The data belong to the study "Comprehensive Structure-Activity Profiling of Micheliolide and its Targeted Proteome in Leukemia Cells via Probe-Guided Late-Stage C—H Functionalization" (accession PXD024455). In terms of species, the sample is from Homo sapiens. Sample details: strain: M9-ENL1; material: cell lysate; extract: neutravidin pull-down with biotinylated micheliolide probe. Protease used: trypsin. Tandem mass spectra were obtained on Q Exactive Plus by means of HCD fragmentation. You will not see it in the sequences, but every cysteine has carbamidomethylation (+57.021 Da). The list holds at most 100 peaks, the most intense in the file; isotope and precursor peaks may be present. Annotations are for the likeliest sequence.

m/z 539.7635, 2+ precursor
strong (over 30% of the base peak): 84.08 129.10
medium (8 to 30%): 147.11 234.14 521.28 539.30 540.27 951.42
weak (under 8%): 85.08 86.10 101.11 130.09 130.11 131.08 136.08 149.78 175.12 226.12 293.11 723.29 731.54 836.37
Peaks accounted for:
mz,ion
84.08,K-NH3 immonium
85.08,K-NH3 immonium 13C
86.10,L/I immonium
101.11,a1
129.10,y1-H2O
130.09,y1-NH3
130.11,y1-H2O 13C
147.11,y1
226.12,b2-NH3
234.14,y2
723.29,y6
836.37,y7
First choice: KNLACEESK (0.99)
Chemical formula: C43H75N13O17S
Bonds covered: 4 of 8
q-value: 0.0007
From protein: Structural maintenance of chromosomes protein 2 (SMC2, O95347)
Position in protein: 322-330
Precursor neutral mass: 1077.512 Da